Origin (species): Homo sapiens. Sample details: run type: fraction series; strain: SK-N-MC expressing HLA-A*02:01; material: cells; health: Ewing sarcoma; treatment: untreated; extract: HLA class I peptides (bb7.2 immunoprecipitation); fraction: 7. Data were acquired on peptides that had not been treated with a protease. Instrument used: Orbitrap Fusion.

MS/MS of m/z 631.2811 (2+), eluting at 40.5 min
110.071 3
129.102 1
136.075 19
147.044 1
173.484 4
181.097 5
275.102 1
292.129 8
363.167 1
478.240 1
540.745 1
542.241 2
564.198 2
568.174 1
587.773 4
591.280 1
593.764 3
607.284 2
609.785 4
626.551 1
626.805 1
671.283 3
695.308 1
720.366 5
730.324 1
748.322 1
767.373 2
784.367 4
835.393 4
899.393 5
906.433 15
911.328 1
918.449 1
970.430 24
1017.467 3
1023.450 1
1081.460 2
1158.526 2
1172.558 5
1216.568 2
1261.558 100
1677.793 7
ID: YQADIERM(ox)YG
Estimated confidence: confident, 99%
Modified residues: oxidation on M8; Intensity explained: 78%; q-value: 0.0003; Precursor neutral mass: 1260.548 Da; Order not fixed by the main ion series: Y1-Q2, R7-M8
Fragment assignments:
110.071 3 none
129.102 1 none
136.075 19 imm Y
147.044 1 none
173.484 4 none
181.097 5 none
275.102 1 b2-NH3
292.129 8 b2
363.167 1 b3
478.240 1 y4-CH4SO
540.745 1 y9-H2O^2
542.241 2 y4
564.198 2 none
568.174 1 none
587.773 4 none
591.280 1 b5
593.764 3 b9^2
607.284 2 y5-CH4SO
609.785 4 none
626.551 1 none
626.805 1 none
671.283 3 y5
695.308 1 none
720.366 5 y6-CH4SO
730.324 1 none
748.322 1 none
767.373 2 none
784.367 4 y6
835.393 4 y7-CH4SO
899.393 5 y7
906.433 15 y8-CH4SO
911.328 1 none
918.449 1 none
970.430 24 y8
1017.467 3 none
1023.450 1 b8
1081.460 2 y9-NH3
1158.526 2 none
1172.558 5 none
1216.568 2 none
1261.558 100 prec
1677.793 7 none